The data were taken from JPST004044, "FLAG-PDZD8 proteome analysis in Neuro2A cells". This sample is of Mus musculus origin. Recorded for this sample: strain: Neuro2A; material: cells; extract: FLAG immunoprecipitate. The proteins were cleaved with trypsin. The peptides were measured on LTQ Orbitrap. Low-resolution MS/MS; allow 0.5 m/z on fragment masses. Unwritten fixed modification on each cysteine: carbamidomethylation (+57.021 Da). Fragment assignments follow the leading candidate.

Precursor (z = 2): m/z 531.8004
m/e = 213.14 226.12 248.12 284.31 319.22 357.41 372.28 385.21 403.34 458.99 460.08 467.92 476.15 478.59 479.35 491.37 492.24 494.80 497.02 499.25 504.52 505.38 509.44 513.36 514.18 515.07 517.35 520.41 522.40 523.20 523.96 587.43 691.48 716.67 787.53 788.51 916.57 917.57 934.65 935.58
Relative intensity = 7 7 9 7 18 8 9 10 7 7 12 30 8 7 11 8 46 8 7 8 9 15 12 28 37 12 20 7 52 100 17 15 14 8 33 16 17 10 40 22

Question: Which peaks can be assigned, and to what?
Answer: {"y3 +PKK": 372.28, "y5 +SQ": 587.43, "y6 +E": 716.67, "y7 +A": 787.53, "y8 +F": 934.65, "y8^2+": 467.92, "b6": 691.48, "b7 +P": 788.51, "b8 +K": 916.57, "a3": 319.22, "parent-H2O^2+": 523.20, "y8 13C": 935.58}

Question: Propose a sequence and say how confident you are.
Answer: KFAESQPKK
Estimated confidence: 99%